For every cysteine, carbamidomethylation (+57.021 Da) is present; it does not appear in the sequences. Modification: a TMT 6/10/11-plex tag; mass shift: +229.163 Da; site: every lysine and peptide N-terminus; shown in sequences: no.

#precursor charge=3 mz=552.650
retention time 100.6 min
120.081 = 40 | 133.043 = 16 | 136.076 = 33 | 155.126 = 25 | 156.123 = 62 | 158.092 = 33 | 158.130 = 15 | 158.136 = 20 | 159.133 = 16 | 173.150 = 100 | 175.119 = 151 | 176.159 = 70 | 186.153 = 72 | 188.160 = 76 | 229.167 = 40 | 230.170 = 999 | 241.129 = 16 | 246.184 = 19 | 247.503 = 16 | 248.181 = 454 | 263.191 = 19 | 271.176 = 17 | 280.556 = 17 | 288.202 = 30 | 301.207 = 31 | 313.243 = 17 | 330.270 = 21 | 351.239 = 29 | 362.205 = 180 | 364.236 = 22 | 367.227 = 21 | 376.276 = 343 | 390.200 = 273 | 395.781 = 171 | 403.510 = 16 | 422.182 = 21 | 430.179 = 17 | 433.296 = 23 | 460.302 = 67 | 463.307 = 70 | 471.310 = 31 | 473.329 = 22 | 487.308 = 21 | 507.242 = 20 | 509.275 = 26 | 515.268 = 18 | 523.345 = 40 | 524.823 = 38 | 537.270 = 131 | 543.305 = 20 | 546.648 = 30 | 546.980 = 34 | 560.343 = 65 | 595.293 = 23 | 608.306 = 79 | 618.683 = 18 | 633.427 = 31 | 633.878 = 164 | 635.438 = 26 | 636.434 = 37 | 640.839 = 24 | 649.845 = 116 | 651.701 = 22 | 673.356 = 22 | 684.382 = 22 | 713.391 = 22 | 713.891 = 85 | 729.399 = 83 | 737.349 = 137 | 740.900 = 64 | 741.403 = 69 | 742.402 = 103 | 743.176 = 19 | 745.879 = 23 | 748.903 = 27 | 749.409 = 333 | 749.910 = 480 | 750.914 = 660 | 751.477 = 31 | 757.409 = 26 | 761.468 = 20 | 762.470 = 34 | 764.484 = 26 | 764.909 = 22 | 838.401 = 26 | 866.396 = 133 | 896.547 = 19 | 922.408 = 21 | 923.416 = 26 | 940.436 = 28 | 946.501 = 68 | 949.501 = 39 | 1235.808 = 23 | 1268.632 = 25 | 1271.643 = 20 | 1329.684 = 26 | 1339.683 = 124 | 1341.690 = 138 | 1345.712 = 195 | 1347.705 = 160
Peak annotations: y1 +K at 376.28, y3 2+ +GK at 395.78, y4 2+ +E at 460.30, y5 2+ +E at 524.82, y6 2+ +A at 560.34, y7 2+ +F at 633.88, b1 +C at 390.20, b2 +F at 537.27, b3 +A at 608.31, b4 +E at 737.35, b5 +E at 866.40, b6 +G at 923.42, b7 2+ +K at 640.84, a1 at 362.21, a2 at 509.28, a5 at 838.40, parent-H2O 3+ at 546.65, parent-NH3 3+ at 546.98, immonium F at 120.08, immonium C(cam) at 133.04, cleaved tag at 230.17
Putative IDs:
- CFAEEGKK (prob. 99%)
PTMs: only the fixed ones
Chemical formula: C65[13C]12H125N14[15N]3O20S
Bonds covered: 7 of 7
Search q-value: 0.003
Organism: Homo sapiens
Neutral mass: 1654.928 Da
Termini: one end was not made by the enzyme

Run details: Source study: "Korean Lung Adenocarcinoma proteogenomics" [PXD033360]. Sample origin: Homo sapiens. Sample details: material: lung tissue; clinical group: never-smoker lung adenocarcinoma without EGFR or ALK alteration; extract: tryptic peptides, high-pH reversed-phase fraction, global proteome; fraction: 23. The protease here was trypsin. Spectra were acquired by HCD fragmentation; the instrument was Q Exactive.